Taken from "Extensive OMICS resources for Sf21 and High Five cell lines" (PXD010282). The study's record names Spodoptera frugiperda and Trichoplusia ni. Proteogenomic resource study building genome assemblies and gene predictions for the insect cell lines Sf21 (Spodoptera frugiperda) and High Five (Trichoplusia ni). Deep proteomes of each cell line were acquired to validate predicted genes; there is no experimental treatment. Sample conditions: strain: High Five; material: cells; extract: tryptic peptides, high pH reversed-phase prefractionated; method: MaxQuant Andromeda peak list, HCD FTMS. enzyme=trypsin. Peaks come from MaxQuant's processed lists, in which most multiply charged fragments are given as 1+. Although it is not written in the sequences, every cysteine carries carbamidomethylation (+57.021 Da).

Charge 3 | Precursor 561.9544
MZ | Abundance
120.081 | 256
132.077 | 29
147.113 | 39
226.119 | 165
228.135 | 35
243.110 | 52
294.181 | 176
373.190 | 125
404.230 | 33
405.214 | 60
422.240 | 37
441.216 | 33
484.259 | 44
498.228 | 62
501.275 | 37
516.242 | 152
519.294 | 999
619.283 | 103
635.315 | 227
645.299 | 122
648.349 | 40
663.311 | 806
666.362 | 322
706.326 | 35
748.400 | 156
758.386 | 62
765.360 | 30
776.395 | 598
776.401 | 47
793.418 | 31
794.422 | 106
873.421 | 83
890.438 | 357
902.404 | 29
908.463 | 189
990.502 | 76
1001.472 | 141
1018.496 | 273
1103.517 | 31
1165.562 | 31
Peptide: ERETFLNQFPQFK 0.99
Molecular formula: C78H114N20O22
Theoretical neutral mass: 1682.8417 Da
Precursor error: -0.2 ppm
Cleavages seen: 9 of 12
Ions assigned:
120.081 Imm-F
147.113 y1
226.119 int. PQ
228.135 int. LN
243.110 int. NQ
294.181 y2
373.190 int. QFP
404.230 y3-H2O
405.214 y3-NH3
422.240 y3
498.228 b4-H2O
516.242 b4
519.294 y4
635.315 a5
645.299 b5-H2O
663.311 b5
666.362 y5
748.400 a6
758.386 b6-H2O
776.395 b6
794.422 y6
890.438 b7
908.463 y7
990.502 a8
1001.472 b8-NH3
1018.496 b8
1165.562 b9